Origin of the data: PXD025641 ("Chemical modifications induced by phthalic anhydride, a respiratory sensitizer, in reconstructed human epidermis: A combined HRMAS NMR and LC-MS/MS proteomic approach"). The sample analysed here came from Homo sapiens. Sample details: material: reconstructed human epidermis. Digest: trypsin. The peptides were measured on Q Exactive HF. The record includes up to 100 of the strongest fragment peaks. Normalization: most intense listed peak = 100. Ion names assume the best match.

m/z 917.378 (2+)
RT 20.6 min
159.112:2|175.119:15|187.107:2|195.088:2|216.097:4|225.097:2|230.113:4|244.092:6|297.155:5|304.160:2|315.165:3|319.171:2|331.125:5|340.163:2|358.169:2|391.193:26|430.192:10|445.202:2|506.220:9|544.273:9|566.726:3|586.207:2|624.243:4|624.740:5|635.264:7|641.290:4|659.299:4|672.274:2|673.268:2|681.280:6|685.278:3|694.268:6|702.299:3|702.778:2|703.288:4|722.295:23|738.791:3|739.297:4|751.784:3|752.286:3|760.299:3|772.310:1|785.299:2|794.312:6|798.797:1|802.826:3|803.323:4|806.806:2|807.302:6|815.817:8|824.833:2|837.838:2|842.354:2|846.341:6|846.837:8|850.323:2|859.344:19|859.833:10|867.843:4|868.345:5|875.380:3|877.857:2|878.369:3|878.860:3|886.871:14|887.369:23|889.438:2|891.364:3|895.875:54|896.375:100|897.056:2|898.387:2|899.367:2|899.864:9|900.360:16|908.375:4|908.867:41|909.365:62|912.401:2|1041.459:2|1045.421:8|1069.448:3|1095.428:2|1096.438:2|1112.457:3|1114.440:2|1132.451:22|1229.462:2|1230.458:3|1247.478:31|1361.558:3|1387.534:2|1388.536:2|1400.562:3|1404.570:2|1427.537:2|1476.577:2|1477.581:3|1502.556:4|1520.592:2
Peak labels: 159.112 (a2) | 175.119 (y1) | 187.107 (b2) | 195.088 (int. GH) | 216.097 (int. SQ) | 225.097 (int. HS) | 244.092 (int. QD) | 297.155 (b3-H2O) | 304.160 (y2) | 315.165 (b3) | 331.125 (int. SQD) | 391.193 (y3) | 430.192 (b4) | 506.220 (y4) | 566.726 (y10++) | 624.243 (y11++) | 624.740 (y11++ isotope) | 635.264 (y5) | 685.278 (b6-NH3) | 694.268 (y12-NH3++) | 702.299 (b6) | 702.778 (y12++) | 722.295 (y6) | 751.784 (y13-NH3++) | 752.286 (y13-NH3++ isotope) | 760.299 (y13++) | 772.310 (b7-NH3) | 815.817 (y14-NH3++) | 859.344 (y7) | 867.843 (y15++) | 868.345 (y15++ isotope) | 900.360 (b8-H2O) | 908.375 (parent-H2O++) | 908.867 (parent-NH3++) | 909.365 (parent-NH3++ isotope) | 1045.421 (y9) | 1095.428 (b10-NH3) | 1096.438 (b10-NH3 isotope) | 1112.457 (b10) | 1114.440 (y10-H2O) | 1132.451 (y10) | 1229.462 (y11-H2O) | 1230.458 (y11-NH3) | 1247.478 (y11) | 1387.534 (y12-NH3) | 1388.536 (y12-NH3 isotope) | 1404.570 (y12) | 1502.556 (y13-NH3)
Leading candidate: VSQDR(cit)DSEGHSEDSER 90%
Mods: citrullination on R5
Theoretical neutral mass: 1832.7409 Da
Intensity explained: 54%
Bonds covered: 14 of 15
Protein: Filaggrin (FLG, P20930)
Species: Homo sapiens
Neutral mass: 1832.741 Da
Residues the ladder does not order: E8-G9